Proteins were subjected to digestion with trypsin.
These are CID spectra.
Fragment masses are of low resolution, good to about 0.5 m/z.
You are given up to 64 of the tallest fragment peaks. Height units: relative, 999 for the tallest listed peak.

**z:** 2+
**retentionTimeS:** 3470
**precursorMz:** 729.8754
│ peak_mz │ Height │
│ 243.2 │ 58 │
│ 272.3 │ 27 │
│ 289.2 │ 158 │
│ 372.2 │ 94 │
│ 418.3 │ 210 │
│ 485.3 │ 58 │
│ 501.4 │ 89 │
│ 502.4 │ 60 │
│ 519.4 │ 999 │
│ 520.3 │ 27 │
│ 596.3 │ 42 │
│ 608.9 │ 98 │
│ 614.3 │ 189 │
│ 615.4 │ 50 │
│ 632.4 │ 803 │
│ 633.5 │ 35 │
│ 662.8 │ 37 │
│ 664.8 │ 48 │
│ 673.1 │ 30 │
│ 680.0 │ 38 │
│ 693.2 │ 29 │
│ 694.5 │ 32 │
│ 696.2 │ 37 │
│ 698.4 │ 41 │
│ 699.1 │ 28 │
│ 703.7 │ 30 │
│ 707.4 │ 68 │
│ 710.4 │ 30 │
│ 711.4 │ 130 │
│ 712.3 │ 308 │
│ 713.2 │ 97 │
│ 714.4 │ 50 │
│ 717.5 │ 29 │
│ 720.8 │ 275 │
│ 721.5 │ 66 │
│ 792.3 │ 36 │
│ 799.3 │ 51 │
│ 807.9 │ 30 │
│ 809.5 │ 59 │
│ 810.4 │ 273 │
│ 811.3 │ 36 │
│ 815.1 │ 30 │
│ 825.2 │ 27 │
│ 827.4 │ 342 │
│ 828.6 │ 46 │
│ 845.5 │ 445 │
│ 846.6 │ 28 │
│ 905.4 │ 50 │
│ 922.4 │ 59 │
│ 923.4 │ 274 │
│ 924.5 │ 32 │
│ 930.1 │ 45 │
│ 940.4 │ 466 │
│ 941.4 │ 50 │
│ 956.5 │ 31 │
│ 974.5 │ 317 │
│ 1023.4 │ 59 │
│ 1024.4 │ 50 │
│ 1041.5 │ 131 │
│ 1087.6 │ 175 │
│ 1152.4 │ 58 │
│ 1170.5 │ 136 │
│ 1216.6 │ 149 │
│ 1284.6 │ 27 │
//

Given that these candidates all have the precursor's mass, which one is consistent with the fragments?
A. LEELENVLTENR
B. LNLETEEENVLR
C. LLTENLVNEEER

The peptide is LEELENVLTENR (A). Matched b and y ions per candidate: 19 for A, 3 for B and 3 for C.

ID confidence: 99%
Peak identities: 289.2 y2, 418.3 y3, 519.4 y4, 632.4 y5, 845.5 y7, 974.5 y8, 1087.6 y9, 1216.6 y10, 608.9 y10^2, 243.2 b2, 372.2 b3, 485.3 b4, 614.3 b5, 827.4 b7, 940.4 b8, 1041.5 b9, 1170.5 b10, 1284.6 b11, 501.4 y4-H2O, 956.5 y8-H2O, 596.3 b5-H2O, 710.4 b6-H2O, 711.4 b6-NH3, 809.5 b7-H2O, 810.4 b7-NH3, 922.4 b8-H2O, 923.4 b8-NH3, 720.8 precursor-H2O^2, 520.3 y4+i, 633.5 y5+i, 811.3 b7-NH3+i, 828.6 b7+i, 846.6 y7+i, 924.5 b8-NH3+i, 941.4 b8+i